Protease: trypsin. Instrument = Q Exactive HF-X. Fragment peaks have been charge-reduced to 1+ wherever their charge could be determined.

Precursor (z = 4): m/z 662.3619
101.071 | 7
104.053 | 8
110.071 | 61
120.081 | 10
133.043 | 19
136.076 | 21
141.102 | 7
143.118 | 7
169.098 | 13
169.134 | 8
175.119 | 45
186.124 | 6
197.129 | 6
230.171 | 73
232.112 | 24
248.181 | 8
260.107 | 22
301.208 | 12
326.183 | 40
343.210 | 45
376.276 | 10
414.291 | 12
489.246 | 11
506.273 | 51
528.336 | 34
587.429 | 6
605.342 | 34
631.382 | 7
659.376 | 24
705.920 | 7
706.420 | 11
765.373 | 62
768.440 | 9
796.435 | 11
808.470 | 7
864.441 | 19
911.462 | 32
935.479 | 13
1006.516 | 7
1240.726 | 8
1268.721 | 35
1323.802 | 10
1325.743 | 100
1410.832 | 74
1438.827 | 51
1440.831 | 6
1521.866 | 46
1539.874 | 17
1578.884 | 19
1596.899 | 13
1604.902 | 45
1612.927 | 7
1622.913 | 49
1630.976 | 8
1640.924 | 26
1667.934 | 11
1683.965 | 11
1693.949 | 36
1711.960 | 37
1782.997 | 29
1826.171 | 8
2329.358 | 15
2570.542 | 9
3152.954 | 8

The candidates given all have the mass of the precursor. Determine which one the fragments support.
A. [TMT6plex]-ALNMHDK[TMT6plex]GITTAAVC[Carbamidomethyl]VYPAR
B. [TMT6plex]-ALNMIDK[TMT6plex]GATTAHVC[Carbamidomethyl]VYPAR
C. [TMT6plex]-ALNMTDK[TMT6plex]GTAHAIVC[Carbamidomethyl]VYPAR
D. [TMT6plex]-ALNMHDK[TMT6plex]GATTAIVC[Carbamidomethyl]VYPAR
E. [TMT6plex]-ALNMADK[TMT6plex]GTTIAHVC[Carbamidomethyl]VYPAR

A = [TMT6plex]-ALNMHDK[TMT6plex]GITTAAVC[Carbamidomethyl]VYPAR.

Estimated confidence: near certain
Fragment ions:
- y1, 175.119
- y3, 343.210
- y4, 506.273
- y5, 605.342
- y6, 765.373
- y7, 864.441
- y8, 935.479
- y9, 1006.516
- b1, 301.208
- b2, 414.291
- b3, 528.336
- b4, 659.376
- b5, 796.435
- b6, 911.462
- b7, 1268.721
- b8, 1325.743
- b9, 1438.827
- b10, 1539.874
- b11, 1640.924
- b12, 1711.960
- b13, 1782.997
- y3-NH3, 326.183
- y4-NH3, 489.246
- b10-H2O, 1521.866
- b11-H2O, 1622.913
- b12-H2O, 1693.949
- a4, 631.382
- a5, 768.440
- a7, 1240.726
- a9, 1410.832
- a11, 1612.927
- a12, 1683.965
- internal PA-CO, 141.102
- internal PA, 169.098
- internal VC[Carbamidomethyl]-CO, 232.112
- internal VC[Carbamidomethyl], 260.107
- M immonium, 104.053
- H immonium, 110.071
- C(cam) immonium, 133.043
- Y immonium, 136.076
- whole tag, 230.171